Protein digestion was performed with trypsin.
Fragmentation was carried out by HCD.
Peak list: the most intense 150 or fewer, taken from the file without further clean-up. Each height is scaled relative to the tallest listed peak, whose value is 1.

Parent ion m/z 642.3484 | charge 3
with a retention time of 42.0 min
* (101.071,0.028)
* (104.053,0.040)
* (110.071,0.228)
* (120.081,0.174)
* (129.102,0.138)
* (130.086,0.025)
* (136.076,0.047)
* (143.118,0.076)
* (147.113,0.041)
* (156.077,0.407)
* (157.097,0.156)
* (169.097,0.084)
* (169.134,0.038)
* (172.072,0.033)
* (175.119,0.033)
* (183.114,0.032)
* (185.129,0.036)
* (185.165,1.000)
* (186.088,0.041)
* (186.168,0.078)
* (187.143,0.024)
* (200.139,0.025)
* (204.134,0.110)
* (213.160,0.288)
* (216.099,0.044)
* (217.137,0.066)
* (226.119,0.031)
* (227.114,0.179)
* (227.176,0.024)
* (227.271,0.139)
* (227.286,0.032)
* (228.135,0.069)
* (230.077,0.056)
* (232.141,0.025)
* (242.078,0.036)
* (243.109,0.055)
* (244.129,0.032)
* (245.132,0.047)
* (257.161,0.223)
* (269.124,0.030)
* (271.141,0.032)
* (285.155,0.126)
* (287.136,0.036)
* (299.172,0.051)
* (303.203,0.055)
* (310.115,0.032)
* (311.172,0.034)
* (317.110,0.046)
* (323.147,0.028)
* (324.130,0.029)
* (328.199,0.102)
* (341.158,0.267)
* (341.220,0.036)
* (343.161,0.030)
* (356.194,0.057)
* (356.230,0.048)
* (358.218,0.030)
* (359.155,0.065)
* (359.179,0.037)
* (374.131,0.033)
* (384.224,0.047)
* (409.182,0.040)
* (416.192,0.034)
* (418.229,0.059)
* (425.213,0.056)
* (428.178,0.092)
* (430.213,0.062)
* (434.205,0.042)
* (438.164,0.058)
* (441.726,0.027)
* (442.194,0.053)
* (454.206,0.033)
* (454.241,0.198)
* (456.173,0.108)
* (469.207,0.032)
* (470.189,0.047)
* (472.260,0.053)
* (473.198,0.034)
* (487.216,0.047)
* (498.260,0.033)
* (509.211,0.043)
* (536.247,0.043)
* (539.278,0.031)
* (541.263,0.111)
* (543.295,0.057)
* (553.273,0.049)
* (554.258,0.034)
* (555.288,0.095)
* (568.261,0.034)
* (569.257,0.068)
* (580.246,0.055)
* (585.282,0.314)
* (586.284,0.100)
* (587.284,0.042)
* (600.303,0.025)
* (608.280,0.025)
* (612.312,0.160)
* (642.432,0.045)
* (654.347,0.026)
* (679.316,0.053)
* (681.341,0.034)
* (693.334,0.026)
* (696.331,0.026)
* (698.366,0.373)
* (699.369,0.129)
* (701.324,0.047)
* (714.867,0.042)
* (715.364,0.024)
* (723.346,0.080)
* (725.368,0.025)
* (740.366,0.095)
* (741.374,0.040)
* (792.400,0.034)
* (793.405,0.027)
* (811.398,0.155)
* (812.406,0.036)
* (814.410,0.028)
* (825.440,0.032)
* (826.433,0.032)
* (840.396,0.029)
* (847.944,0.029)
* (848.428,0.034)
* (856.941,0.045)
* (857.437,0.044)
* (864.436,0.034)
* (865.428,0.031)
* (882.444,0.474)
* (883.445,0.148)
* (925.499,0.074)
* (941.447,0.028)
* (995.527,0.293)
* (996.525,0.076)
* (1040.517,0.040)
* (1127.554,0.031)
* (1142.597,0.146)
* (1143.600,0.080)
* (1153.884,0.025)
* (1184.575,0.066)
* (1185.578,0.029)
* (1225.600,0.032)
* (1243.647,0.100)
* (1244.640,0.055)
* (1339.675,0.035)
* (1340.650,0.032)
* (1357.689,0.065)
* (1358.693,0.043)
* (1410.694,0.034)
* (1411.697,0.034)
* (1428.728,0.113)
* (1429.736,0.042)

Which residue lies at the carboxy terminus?
Lysine, i.e. K.

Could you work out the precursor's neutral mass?
Using (m/z − 1.00728) × 3, the mass is 1924.023 Da.

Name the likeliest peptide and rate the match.
IVGGGIANTFIAAQGHDVGK
Reliability: 99%

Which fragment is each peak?
185.165: a2
882.444: y9
995.527: y10
213.160: b2
110.071: imm. H
120.081: imm. F
612.312: y6
157.097: internal VG
883.445: y9 iso1
1142.597: y11
129.102: y1-H2O
285.155: internal GGGI
1428.728: y14
204.134: y2
1243.647: y12
740.366: y7
555.288: y5
723.346: y7-NH3
1143.600: y11 iso1
186.168: a2 iso1
996.525: y10 iso1
228.135: internal GGI
1357.689: y13
418.229: y4
356.194: internal GIAN
1244.640: y12 iso1
303.203: y3
299.172: internal IAN
356.230: a5
384.224: b5
856.941: y18 2+
857.437: y18 2+ iso1
216.099: internal NT
1358.693: y13 iso1
714.867: y14 2+
1429.736: y14 iso1
434.205: internal ANTF
186.088: internal AN
147.113: y1
409.182: internal GHDV
741.374: y7 iso1
185.129: internal IA
287.136: internal ANT
1339.675: y13-H2O
1411.697: y14-NH3
848.428: y18-NH3 2+
864.436: y9-H2O
172.072: internal GGG
271.141: internal AAQ
1340.650: y13-NH3
310.115: internal GHD
269.124: internal ANT-H2O
847.944: y18-H2O 2+
101.071: imm. Q
323.147: internal QGH
441.726: y9 2+
130.086: y1-NH3
715.364: y14 2+ iso1

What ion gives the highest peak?
That peak, m/z 185.165, is a2: the first 2 residues (IV), charge 1+, minus CO.

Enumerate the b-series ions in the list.
b2 and b5.

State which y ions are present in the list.
y1, y2, y3, y4, y5, y6, y7, y9, y10, y11, y12, y13, y14 and y18.

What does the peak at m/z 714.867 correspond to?
The ion observed at m/z 714.867 is y14 2+. It represents the last 14 residues (ANTFIAAQGHDVGK), charge 2+.